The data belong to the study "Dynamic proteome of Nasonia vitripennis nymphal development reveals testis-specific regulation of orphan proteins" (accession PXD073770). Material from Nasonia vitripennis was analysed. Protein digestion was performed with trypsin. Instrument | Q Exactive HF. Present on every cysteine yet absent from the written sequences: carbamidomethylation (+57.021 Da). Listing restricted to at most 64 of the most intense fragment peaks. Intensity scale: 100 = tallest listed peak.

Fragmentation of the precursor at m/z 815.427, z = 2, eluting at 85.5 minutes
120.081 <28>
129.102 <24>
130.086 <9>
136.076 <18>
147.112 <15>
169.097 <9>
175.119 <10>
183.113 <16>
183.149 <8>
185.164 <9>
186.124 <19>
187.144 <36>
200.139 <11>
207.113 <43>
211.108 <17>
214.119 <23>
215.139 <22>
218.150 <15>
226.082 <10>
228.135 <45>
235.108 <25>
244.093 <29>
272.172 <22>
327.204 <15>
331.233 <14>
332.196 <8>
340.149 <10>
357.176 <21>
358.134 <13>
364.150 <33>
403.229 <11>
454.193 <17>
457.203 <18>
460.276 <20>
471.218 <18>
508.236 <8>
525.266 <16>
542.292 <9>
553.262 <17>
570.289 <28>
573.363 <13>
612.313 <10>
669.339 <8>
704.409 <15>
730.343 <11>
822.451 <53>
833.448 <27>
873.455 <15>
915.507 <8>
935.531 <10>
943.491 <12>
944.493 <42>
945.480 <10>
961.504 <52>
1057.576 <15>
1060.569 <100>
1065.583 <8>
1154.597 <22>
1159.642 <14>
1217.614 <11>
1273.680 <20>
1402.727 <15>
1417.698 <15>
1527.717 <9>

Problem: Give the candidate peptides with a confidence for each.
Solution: LNENVVQEMLELAK [secure]

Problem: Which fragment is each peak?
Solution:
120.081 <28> [?]
129.102 <24> [y1-H2O]
130.086 <9> [y1-NH3]
136.076 <18> [?]
147.112 <15> [y1]
169.097 <9> [?]
175.119 <10> [?]
183.113 <16> [?]
183.149 <8> [?]
185.164 <9> [?]
186.124 <19> [int NV-CO]
187.144 <36> [?]
200.139 <11> [a2]
207.113 <43> [?]
211.108 <17> [b2-NH3]
214.119 <23> [int NV]
215.139 <22> [?]
218.150 <15> [y2]
226.082 <10> [int NE-H2O]
228.135 <45> [b2]
235.108 <25> [?]
244.093 <29> [int NE]
272.172 <22> [?]
327.204 <15> [int VVQ]
331.233 <14> [y3]
332.196 <8> [?]
340.149 <10> [b3-NH3]
357.176 <21> [b3]
358.134 <13> [int NEN]
364.150 <33> [?]
403.229 <11> [?]
454.193 <17> [b4-NH3]
457.203 <18> [int NENV]
460.276 <20> [y4]
471.218 <18> [b4]
508.236 <8> [?]
525.266 <16> [?]
542.292 <9> [a5]
553.262 <17> [b5-NH3]
570.289 <28> [b5]
573.363 <13> [y5]
612.313 <10> [?]
669.339 <8> [?]
704.409 <15> [y6]
730.343 <11> [?]
822.451 <53> [?]
833.448 <27> [y7]
873.455 <15> [?]
915.507 <8> [?]
935.531 <10> [?]
943.491 <12> [y8-H2O]
944.493 <42> [?]
945.480 <10> [?]
961.504 <52> [y8]
1057.576 <15> [?]
1060.569 <100> [y9]
1065.583 <8> [?]
1154.597 <22> [?]
1159.642 <14> [y10]
1217.614 <11> [?]
1273.680 <20> [y11]
1402.727 <15> [y12]
1417.698 <15> [?]
1527.717 <9> [?]

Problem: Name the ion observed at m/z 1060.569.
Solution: mz=1060.569; ion=y9; description=the last 9 residues (VQEMLELAK), charge 1+

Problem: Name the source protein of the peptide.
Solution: 26S proteasome non-ATPase regulatory subunit 14 (100113844, A0A7M7G877), residues 241 to 254.

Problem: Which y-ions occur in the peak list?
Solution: y1, y2, y3, y4, y5, y6, y7, y8, y9, y10, y11 and y12.

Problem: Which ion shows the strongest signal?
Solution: Ion: y9. m/z: 1060.569. Corresponds to the last 9 residues (VQEMLELAK), charge 1+.